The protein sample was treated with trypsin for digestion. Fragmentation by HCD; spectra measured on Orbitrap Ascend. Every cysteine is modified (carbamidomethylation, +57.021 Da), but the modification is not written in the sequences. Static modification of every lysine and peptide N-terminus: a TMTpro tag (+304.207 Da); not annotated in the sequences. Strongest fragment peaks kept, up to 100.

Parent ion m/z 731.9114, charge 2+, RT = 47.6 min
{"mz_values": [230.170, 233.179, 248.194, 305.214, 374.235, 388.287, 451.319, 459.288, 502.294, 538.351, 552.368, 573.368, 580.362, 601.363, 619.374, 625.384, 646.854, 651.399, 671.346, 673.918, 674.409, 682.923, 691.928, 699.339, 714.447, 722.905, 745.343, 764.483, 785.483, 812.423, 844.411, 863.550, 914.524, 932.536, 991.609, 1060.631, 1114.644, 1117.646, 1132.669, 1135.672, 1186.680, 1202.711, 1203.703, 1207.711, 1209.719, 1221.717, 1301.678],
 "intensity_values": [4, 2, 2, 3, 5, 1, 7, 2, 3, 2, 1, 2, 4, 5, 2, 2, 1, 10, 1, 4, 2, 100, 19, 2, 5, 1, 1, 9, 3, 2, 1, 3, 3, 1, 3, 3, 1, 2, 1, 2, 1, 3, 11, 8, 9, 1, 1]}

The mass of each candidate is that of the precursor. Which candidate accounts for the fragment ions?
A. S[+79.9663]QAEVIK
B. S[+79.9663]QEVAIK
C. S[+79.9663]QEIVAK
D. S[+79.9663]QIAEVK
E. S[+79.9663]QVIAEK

Answer: E
Matches among the b and y ions: 3 for A, 3 for B, 3 for C, 3 for D and 8 for E.

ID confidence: 99%
Peak identities:
whole tag: 305.214
y4-NH3++: 374.235
y1: 451.319
b2-H3PO4: 502.294
y2: 580.362
b3-H3PO4: 601.363
y3: 651.399
a3: 671.346
precursor-H3PO4++: 682.923
b3: 699.339
b4-H3PO4: 714.447
precursor-H2O++: 722.905
y4: 764.483
b5-H3PO4: 785.483
b4: 812.423
y5: 863.550
b6-H3PO4: 914.524
y6: 991.609